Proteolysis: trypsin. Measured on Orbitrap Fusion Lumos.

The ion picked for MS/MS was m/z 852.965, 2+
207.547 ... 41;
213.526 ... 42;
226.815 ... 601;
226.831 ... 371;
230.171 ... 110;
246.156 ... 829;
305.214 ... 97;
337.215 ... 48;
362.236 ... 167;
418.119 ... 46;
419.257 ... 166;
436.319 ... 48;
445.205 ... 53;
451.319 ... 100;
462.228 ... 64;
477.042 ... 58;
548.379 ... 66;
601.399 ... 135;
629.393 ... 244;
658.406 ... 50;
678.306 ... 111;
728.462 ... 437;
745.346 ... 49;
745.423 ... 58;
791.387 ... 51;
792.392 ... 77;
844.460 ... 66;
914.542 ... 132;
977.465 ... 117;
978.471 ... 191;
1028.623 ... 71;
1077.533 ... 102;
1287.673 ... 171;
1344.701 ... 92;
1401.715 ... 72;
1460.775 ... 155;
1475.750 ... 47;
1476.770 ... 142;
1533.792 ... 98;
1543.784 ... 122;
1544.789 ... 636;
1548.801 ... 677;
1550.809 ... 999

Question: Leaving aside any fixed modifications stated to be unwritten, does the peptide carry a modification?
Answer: Yes, the peptide bears a TMTpro tag on the N-terminus.

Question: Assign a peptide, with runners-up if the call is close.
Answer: (tmtpro)-GGPIVWISETDAR, 0.99

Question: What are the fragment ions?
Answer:
246.156  y2
305.214  whole tag
362.236  b1
419.257  b2
445.205  y4-NH3
462.228  y4
601.399  a4
629.393  b4
678.306  y6
728.462  b5
791.387  y7
844.460  p-NH3 2+
914.542  b6
977.465  y8

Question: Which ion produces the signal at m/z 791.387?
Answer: The annotation at m/z 791.387 is y7, which stands for the last 7 residues (ISETDAR), charge 1+.

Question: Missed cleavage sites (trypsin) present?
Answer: Count: 0.